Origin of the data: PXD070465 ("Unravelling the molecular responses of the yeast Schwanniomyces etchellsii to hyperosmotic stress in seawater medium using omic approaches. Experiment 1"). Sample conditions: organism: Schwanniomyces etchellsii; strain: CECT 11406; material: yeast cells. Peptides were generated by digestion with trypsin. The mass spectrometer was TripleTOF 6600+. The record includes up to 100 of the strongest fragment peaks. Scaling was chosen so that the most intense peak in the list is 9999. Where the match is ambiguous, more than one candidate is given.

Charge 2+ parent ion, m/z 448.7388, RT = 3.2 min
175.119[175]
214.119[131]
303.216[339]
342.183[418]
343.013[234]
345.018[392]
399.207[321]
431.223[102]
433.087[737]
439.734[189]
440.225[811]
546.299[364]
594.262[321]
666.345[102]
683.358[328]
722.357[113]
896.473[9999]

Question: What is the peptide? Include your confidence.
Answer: VNHNEKR
P(correct): 0.99
Could also be: none

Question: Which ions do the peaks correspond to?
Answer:
175.119 → y1
303.216 → y2
546.299 → y4
683.358 → y5
342.183 → y5(2+)
399.207 → y6(2+)
214.119 → b2
594.262 → b5
722.357 → b6
439.734 → parent-H2O(2+)
440.225 → parent-NH3(2+)
896.473 → parent

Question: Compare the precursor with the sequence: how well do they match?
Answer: From the calculated m/z, 448.7385, an error of +0.7 ppm follows.

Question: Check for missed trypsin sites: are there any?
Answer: Total missed: 1 (after K6).

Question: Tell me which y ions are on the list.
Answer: y1, y2, y4, y5 and y6.